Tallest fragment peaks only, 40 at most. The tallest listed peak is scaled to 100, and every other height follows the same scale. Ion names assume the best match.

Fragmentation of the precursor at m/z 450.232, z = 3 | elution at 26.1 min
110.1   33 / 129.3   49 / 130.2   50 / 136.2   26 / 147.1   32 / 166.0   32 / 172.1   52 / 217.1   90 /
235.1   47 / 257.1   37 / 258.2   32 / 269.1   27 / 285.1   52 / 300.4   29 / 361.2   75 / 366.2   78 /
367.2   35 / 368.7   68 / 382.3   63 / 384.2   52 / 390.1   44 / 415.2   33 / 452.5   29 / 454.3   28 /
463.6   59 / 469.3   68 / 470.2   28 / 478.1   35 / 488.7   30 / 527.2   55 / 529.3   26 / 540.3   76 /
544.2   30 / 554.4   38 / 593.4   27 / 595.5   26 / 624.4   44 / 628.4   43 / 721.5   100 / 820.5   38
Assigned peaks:
  147.1 y1
  527.2 y4
  624.4 y5
  721.5 y6
  361.2 y6(2+)
  820.5 y7
  382.3 b3
  529.3 b4
  628.4 b5
  217.1 a2
  110.1 imm. H
Peptide call: MIHFVPPHNEK
Certainty: 99%
Modifications: none
Formula: C62H93N17O15S
Calculated monoisotopic mass: 1347.6758 Da
Bonds covered: 6 of 10
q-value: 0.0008
Measured neutral mass: 1347.674 Da
Stretches of unproven order: M1-H3, H8-E10

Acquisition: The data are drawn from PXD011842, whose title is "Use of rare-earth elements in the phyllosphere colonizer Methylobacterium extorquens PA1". Derived from Methylorubrum extorquens PA1. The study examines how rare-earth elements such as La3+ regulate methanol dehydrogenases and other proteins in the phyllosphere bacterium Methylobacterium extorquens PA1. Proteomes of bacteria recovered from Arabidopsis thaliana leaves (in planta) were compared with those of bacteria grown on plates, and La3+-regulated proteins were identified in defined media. Conditions of this sample: strain: PA1; material: bacterial cells. Cleaved with trypsin. Fragmentation by HCD; spectra measured on Orbitrap Fusion. MS2 resolution: low (0.5 m/z tolerance).